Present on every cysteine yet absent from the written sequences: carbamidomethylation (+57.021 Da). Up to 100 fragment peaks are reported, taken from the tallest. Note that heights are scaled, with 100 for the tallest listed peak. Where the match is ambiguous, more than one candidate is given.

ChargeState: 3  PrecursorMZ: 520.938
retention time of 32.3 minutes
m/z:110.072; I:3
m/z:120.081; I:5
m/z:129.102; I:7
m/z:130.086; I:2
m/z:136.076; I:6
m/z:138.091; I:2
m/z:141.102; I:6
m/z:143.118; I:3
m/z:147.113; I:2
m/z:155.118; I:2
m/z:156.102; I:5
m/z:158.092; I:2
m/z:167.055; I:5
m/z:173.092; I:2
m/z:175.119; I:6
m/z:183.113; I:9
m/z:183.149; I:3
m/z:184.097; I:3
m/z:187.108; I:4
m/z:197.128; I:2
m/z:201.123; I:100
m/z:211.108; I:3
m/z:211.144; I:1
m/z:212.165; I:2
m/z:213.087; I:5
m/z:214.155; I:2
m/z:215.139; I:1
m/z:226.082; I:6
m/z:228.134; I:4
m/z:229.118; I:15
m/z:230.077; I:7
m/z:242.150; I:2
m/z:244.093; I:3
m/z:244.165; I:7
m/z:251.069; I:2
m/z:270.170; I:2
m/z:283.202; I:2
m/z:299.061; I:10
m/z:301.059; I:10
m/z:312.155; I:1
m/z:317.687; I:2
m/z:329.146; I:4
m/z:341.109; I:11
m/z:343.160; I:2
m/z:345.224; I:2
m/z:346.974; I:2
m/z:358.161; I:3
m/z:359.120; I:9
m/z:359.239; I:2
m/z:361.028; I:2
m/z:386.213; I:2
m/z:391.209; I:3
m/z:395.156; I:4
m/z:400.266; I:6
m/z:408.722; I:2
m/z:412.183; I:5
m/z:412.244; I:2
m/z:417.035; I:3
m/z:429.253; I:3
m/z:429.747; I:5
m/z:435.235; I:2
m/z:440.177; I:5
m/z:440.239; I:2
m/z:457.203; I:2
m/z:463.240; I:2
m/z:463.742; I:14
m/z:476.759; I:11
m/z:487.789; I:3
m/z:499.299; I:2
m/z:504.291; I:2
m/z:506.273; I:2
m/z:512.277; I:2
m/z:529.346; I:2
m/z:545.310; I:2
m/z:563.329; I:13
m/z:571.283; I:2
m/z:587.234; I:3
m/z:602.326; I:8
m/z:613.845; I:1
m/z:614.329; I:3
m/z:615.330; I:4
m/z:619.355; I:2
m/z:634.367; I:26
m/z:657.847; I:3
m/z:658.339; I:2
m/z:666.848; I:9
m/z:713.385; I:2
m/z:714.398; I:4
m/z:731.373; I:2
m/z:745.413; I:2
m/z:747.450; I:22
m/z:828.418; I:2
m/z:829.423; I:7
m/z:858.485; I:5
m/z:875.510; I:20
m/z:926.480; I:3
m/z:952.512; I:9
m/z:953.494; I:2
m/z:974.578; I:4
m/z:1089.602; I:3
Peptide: DLENDVQLAYRPK (99%)
Mods: none | Formula: C68H109N19O23 | Calculated mass: 1559.7944 Da | Matched intensity: 61% | Bonds covered: 11 of 12 | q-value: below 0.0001 | From protein: TonB-dependent receptor (MXAN_6911, Q1CX48) | Taxon: Myxococcus xanthus
Peak labels:
y1: 147.113
y2: 244.165
y3: 400.266
y4: 563.329
y5: 634.367
y5++: 317.687
y6: 747.450
y7: 875.510
y8: 974.578
y8++: 487.789
y9: 1089.602
y9++: 545.310
y10++: 602.326
y11++: 666.848
b2: 229.118
b3: 358.161
b5: 587.234
y1-H2O: 129.102
y1-NH3: 130.086
y7-NH3: 858.485
y7-NH3++: 429.747
y11-H2O++: 657.847
y11-NH3++: 658.339
b2-H2O: 211.108
a2: 201.123
int. QL-CO: 214.155
int. EN-H2O: 226.082
int. VQ: 228.134
int. ND: 230.077
int. QL: 242.150
int. EN: 244.093
int. NDV: 329.146
int. END-H2O: 341.109
int. DVQ: 343.160
int. END: 359.120
int. AYR: 391.209
int. NDVQ: 457.203
int. LAYR: 504.291
immonium Y: 136.076

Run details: The sample was sourced from Myxococcus xanthus DK 1622. The study asks how PilY1 and four minor pilins contribute to type IVa pilus extension in Myxococcus xanthus. Label-free proteomics was used on whole-cell extracts of cells grown on CTT agar and on pull-downs of tagged PilY1.3 or PilW3 against tagged GFP controls, to find interaction partners within the pilus machine. Conditions of this sample: strain: DK1622 derivative. The digest was prepared with trypsin. MS instrument: Q Exactive.